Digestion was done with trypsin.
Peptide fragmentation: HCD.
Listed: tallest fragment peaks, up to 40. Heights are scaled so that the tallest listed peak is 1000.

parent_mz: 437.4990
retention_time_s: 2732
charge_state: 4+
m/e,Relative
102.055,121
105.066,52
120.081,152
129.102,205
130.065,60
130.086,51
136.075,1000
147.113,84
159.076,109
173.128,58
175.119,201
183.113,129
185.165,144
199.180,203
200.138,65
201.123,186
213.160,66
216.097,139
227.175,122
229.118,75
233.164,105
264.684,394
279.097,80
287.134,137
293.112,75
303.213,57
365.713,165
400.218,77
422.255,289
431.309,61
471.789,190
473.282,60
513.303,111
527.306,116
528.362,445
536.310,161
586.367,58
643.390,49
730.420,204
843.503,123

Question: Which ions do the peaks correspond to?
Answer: 175.119 [y1], 303.213 [y2], 431.309 [y3], 528.362 [y4], 264.684 [y4(2+)], 643.390 [y5], 730.420 [y6], 365.713 [y6(2+)], 843.503 [y7], 422.255 [y7(2+)], 471.789 [y8(2+)], 536.310 [y9(2+)], 227.175 [b2], 513.303 [b5], 527.306 [y9-18(2+)], 199.180 [a2], 173.128 [IS-28 internal], 183.113 [IS-18 internal], 185.165 [VL-28 internal], 201.123 [IS internal], 213.160 [VL internal], 216.097 [SQ internal], 229.118 [EV internal], 287.134 [SQA internal], 293.112 [YE internal], 400.218 [ISQA internal], 102.055 [Imm-E], 136.075 [Imm-Y]

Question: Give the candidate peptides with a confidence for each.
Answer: LISQAYEVLSDPKKR, probability 0.99

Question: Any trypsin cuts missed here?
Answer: missed=2; after K13 and K14.